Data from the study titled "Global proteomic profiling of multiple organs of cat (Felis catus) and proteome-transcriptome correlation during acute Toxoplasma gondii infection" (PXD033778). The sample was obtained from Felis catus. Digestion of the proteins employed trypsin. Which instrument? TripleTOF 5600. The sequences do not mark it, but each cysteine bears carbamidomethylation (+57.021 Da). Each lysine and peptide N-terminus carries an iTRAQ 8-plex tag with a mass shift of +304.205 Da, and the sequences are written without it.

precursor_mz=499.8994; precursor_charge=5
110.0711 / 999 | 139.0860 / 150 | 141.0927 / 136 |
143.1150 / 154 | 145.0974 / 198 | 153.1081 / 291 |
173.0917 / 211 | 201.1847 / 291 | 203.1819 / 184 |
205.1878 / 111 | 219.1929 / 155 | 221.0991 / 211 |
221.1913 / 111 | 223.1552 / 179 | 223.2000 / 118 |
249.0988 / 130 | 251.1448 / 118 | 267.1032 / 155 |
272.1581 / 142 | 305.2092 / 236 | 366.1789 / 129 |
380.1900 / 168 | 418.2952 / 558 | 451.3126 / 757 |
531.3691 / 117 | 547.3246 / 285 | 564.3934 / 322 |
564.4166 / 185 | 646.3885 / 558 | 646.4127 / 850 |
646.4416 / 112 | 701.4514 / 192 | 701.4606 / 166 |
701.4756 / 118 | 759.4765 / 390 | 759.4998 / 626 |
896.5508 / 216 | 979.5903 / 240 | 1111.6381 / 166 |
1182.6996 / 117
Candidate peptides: {"LIDLHTNVATAVLEHIK": "99%"}
Mods: only the fixed ones | Elemental formula: C99[13C]14H191N29[15N]2O31 | Theoretical neutral mass: 2494.4733 Da | Error: -5.1 ppm | Backbone bonds with an ion: 8 of 16 | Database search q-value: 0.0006 | From protein: Sec1 family domain containing 1 (SCFD1, A0ABI7YZY4) | Position in protein: 397-413 | Measured neutral mass: 2494.461 Da | Order not fixed by the main ion series: I2-D3, T6-N7, V8-E14
Fragment annotation:
y1	451.3126
y2	564.3934
y3	701.4606
b1	418.2952
b3	646.4127
b4	759.4998
b5	896.5508
b7	1111.6381
b6-H2O	979.5903
b7-H2O²⁺	547.3246
AT-CO internal	145.0974
AT internal	173.0917
VAT internal	272.1581
DLH internal	366.1789
LEH internal	380.1900
imm H	110.0711